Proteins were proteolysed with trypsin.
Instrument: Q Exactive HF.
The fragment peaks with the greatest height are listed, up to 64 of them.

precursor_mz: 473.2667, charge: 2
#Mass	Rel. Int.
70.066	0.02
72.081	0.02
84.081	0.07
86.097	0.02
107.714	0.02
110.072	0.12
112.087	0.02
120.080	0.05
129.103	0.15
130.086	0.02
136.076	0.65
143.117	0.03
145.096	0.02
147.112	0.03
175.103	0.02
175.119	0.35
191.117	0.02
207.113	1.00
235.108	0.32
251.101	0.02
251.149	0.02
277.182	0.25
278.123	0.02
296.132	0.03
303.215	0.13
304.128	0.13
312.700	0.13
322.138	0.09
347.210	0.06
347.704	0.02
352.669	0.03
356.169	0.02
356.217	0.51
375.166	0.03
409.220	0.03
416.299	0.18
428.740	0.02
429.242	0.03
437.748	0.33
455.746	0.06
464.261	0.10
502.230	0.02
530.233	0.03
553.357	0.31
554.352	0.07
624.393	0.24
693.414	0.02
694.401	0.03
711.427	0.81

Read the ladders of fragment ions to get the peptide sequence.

The precursor has m/z 473.2667 and charge 2+, which gives a neutral mass of 944.519 Da.

Series: y; read from: C-terminus; start: water plus a proton (19.018):
y1 175.119: +156.101 = R
y2 303.215: +128.096 = K
y3 416.299: +113.084 = L/I
y4 553.357: +137.058 = H
y5 624.393: +71.036 = A
y6 711.427: +87.034 = S
Gap from the last y ion to MH+: 234.10 = a gap that fits A + Y, or F + S, or H + P (order open)

Reading the b ions from the N-terminus, with a proton (1.007) as the start:
b2 235.108: +234.101 = a gap that fits A + Y, or F + S, or H + P (order open)
b3 322.138: +87.030 = S
b5 530.233: +208.095 = a gap that fits A + H (order open)
Remaining mass between the last b ion and MH+ - H2O: 397.28 = unidentified residues

Putting the steps together: [234.101]SAHLKR. This is not a full sequence. L = Leu or Ile.

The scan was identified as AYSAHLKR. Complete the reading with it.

- AY: calculated 234.100, observed 234.101
Total: 944.519 Da calculated, 944.519 Da from the precursor.

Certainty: very high
Peak assignments:
m/z 84.08: imm(K-NH3)
m/z 86.10: imm(L/I)
m/z 110.07: imm(H)
m/z 112.09: imm(R-NH3)
m/z 136.08: imm(Y)
m/z 175.12: y1
m/z 207.11: a2
m/z 235.11: b2
m/z 251.10: YS internal
m/z 251.15: HL internal
m/z 277.18: y4^2
m/z 303.22: y2
m/z 304.13: b3-H2O
m/z 312.70: y5^2
m/z 322.14: b3
m/z 347.21: y6-H2O^2
m/z 347.70: y6-NH3^2
m/z 356.22: y6^2
m/z 375.17: b4-H2O
m/z 409.22: SAHL internal
m/z 416.30: y3
m/z 428.74: y7-H2O^2
m/z 437.75: y7^2
m/z 464.26: prec-H2O^2
m/z 530.23: b5
m/z 553.36: y4
m/z 624.39: y5
m/z 693.41: y6-H2O
m/z 694.40: y6-NH3
m/z 711.43: y6